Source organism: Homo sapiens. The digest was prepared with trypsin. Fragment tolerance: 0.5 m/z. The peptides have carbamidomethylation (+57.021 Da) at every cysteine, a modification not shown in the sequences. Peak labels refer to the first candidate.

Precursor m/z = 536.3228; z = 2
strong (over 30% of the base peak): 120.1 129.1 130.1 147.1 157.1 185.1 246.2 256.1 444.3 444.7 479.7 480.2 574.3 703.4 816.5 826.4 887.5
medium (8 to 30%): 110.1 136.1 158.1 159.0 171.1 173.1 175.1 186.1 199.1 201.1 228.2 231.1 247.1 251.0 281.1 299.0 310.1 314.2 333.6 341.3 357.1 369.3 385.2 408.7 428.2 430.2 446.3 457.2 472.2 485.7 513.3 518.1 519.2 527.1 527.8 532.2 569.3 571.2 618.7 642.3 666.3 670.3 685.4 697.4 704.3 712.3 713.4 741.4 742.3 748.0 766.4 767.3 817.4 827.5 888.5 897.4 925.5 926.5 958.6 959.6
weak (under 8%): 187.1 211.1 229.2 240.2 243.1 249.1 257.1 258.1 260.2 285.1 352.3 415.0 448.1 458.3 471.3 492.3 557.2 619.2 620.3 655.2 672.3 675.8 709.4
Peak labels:
- 147.1: y(1)
- 246.2: y(2)
- 446.3: y(4)
- 574.3: y(5)
- 703.4: y(6)
- 816.5: y(7)
- 887.5: y(8)
- 444.3: y(8)++
- 958.6: y(9)
- 479.7: y(9)++
- 185.1: b(2)
- 256.1: b(3)
- 369.3: b(4)
- 697.4: b(7)
- 826.4: b(8)
- 925.5: b(9)
- 129.1: y(1)-H2O
- 428.2: y(4)-H2O
- 685.4: y(6)-H2O
- 157.1: a(2)
- 341.3: a(4)
- 228.2: a(3) or y(2)-H2O
- 704.3: y(6) 13C
- 817.4: y(7) 13C
- 827.5: b(8) 13C
- 888.5: y(8) 13C
- 926.5: b(9) 13C
- 959.6: y(9) 13C
Match: LAALEKAEVK
ID confidence: firm
Alternatives: none
Theoretical neutral mass: 1070.6336 Da; Mass error: -2.3 ppm; Matched intensity: 54%; Backbone bonds with an ion: 9 of 9; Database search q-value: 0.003; From protein: Periplakin (PPL, O60437); Protein positions: 1487-1496; Taxon: Homo sapiens; Neutral mass: 1070.631 Da